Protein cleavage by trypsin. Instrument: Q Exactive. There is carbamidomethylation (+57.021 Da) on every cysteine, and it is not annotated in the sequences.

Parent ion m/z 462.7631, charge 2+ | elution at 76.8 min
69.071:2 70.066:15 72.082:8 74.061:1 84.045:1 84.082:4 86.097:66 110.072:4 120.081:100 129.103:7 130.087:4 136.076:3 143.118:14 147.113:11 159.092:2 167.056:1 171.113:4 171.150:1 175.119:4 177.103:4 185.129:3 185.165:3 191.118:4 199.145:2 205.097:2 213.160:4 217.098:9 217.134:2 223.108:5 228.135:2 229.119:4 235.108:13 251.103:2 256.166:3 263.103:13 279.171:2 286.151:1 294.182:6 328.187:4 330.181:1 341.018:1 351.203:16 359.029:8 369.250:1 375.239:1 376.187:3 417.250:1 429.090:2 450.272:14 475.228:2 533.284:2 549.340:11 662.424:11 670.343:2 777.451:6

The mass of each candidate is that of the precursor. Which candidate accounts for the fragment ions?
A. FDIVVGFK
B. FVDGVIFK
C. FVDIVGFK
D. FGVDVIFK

FDIVVGFK, labeled A. Compare the matched b and y ions: 9 for A, 3 for B, 5 for C and 4 for D.

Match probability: 0.99
Ions assigned:
ion	m/z
imm. V	72.082
imm. K-NH3	84.082
imm. L/I	86.097
imm. F	120.081
y1-H2O	129.103
y1-NH3	130.087
y1	147.113
internal-VV-CO	171.150
internal-GF-CO	177.103
internal-IV-CO	185.165
internal-VV	199.145
internal-GF	205.097
internal-IV	213.160
internal-DI	229.119
a2	235.108
internal-VVG	256.166
b2	263.103
y2	294.182
internal-DIV	328.187
y3	351.203
internal-IVVG	369.250
b3	376.187
y4	450.272
y5	549.340
y6	662.424
y7	777.451